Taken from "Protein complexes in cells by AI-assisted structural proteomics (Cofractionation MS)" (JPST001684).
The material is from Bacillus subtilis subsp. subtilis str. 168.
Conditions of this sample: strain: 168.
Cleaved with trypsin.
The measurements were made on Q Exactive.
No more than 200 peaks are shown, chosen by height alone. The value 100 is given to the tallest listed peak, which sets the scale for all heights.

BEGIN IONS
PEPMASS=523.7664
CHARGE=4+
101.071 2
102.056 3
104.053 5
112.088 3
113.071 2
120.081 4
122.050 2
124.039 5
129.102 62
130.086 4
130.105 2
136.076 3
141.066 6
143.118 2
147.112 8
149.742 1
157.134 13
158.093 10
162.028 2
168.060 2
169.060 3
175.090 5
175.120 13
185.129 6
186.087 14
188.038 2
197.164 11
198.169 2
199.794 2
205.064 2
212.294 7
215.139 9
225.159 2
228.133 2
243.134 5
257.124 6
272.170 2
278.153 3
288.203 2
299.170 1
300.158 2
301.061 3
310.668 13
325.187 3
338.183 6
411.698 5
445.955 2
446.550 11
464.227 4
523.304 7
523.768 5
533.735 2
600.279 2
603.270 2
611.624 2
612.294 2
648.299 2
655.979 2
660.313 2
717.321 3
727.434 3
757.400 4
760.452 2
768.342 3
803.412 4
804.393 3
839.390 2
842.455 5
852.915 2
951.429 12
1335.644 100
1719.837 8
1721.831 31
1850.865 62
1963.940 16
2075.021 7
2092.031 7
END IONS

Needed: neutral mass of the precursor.
The calculation (m/z − 1.00728) × 4 returns 2091.036 Da.

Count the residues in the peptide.
Residues: 18.

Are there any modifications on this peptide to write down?
No, there is none to report.

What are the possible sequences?
* KIEGITDLRDESDRTGMR (confidence 99%)

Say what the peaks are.
m/z 102.056: E immonium
m/z 104.053: M immonium
m/z 112.088: R-NH3 immonium
m/z 158.093: y1-NH3
m/z 175.120: y1
m/z 215.139: internal IT
m/z 225.159: b2-NH3
m/z 243.134: internal IE
m/z 310.668: y5++
m/z 411.698: y7++
m/z 464.227: y4
m/z 523.768: precursor++++
m/z 533.735: y9++
m/z 603.270: y10-NH3++
m/z 717.321: y12-NH3++
m/z 757.400: b7
m/z 804.393: y7-H2O
m/z 852.915: y15-NH3++
m/z 951.429: y8
m/z 1335.644: y11
m/z 1721.831: y15
m/z 1850.865: y16
m/z 1963.940: y17
m/z 2092.031: precursor

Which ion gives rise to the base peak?
Assignment for m/z 1335.644: y11, i.e. the last 11 residues (LRDESDRTGMR), charge 1+.

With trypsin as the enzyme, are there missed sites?
Count: 3. Location: after K1, R9 and R14.